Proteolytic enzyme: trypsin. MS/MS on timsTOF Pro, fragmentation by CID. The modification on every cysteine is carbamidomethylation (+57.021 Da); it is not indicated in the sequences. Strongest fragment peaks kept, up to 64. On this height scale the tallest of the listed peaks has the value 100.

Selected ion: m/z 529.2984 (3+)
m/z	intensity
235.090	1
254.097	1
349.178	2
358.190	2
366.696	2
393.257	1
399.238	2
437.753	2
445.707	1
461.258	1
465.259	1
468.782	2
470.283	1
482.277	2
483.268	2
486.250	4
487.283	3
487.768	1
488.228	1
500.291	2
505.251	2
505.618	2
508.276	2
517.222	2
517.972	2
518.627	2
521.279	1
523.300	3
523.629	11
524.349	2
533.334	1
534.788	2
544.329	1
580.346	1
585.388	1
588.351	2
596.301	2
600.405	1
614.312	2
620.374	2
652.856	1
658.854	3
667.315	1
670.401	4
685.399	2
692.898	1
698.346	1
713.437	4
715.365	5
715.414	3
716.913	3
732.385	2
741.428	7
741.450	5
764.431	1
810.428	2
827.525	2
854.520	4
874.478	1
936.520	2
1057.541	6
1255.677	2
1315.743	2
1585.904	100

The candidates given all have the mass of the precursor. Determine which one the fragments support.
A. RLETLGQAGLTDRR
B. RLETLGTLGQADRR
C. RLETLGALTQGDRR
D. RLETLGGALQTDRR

C
Matched b and y ion counts: 5 for A, 5 for B, 9 for C and 5 for D.

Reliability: near certain
Labelled peaks:
- 366.696: y6 2+
- 399.238: b3
- 482.277: b4-H2O
- 483.268: b4-NH3
- 486.250: y4-NH3
- 500.291: b4
- 523.300: precursor-H2O 3+
- 523.629: precursor-NH3 3+
- 614.312: y5-NH3
- 658.854: y12 2+
- 670.401: b6
- 713.437: a7
- 715.365: y6-NH3
- 715.414: y13 2+
- 732.385: y6
- 741.428: b7
- 854.520: b8
- 1255.677: b12
- 1585.904: precursor